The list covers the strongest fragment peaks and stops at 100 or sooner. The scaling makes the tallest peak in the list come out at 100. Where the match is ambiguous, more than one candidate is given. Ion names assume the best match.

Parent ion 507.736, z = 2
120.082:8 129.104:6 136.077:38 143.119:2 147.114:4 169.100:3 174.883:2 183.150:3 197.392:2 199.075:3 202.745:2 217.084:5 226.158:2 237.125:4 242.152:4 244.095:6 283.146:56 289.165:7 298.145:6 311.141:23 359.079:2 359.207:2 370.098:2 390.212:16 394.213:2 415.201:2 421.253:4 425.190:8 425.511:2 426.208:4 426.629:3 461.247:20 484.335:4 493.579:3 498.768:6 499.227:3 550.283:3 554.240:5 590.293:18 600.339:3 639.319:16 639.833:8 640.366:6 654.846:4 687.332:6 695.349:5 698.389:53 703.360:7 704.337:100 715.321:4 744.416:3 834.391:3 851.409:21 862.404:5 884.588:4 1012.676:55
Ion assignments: 120.08 is F immonium; 136.08 is Y immonium; 244.10 is int(NE); 283.15 is a(2); 289.17 is y(3); 311.14 is b(2); 390.21 is y(4); 425.19 is b(3); 426.21 is y(8)++; 461.25 is y(5); 499.23 is precursor-NH3++; 590.29 is y(6); 704.34 is y(7); 834.39 is y(8)-NH3; 851.41 is y(8)
Candidate: YFNEATGGR
Confidence: 0.99
Molecular formula: C44H63N13O15
Intensity explained: 55%
Protein: Tubulin beta chain (Btub, D9YM19)
Observed mass: 1013.457 Da
Residues the ladder does not order: G7-R9

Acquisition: The sample derives from Diplonema papillatum. Conditions of this sample: strain: ATCC 50162; material: cells; medium: ocean salt medium with 1% horse serum and 0.04% yeast extract; time: late exponential phase. The digestion used trypsin. Analysis was carried out on LTQ Orbitrap Elite. Fragment m/z values are singly charged equivalents where a charge could be assigned, and as recorded otherwise.